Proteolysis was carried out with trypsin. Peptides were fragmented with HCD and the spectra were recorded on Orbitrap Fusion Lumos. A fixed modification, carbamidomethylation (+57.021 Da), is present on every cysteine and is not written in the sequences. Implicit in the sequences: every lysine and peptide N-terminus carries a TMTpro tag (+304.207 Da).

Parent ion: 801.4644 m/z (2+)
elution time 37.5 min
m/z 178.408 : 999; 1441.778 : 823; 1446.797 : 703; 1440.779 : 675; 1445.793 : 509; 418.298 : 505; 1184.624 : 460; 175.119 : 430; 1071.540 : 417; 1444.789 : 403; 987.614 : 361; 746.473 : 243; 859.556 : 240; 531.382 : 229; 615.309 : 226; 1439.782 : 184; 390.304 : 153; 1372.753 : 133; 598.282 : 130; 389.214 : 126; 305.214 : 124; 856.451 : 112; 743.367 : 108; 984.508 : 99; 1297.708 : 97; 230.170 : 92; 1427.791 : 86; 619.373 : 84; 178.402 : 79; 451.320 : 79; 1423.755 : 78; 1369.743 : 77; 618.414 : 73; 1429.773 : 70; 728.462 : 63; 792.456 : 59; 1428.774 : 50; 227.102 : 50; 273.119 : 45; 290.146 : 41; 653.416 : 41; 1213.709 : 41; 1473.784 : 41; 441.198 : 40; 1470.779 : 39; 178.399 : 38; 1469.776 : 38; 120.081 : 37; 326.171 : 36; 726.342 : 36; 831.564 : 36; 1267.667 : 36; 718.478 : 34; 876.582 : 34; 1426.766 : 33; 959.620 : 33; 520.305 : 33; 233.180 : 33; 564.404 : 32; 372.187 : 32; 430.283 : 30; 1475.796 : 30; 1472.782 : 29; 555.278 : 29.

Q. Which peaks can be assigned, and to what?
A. 175.119 [y1], 227.102 [PE internal], 273.119 [y2-NH3], 290.146 [y2], 305.214 [tag ion], 326.171 [PEV internal], 372.187 [y6++], 389.214 [y3], 390.304 [a1], 418.298 [b1], 441.198 [PEVD internal], 531.382 [b2], 598.282 [y5-NH3], 615.309 [y5], 618.414 [b3], 718.478 [a4], 726.342 [y6-NH3], 728.462 [b4-H2O], 743.367 [y6], 746.473 [b4], 792.456 [precursor-H2O++], 831.564 [a5], 856.451 [y7], 859.556 [b5], 959.620 [a6], 984.508 [y8], 987.614 [b6], 1071.540 [y9], 1184.624 [y10], 1213.709 [b8]

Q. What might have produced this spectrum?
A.
- LISQIQPEVDR 0.99

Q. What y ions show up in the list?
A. y1, y2, y3, y5, y6, y7, y8, y9 and y10.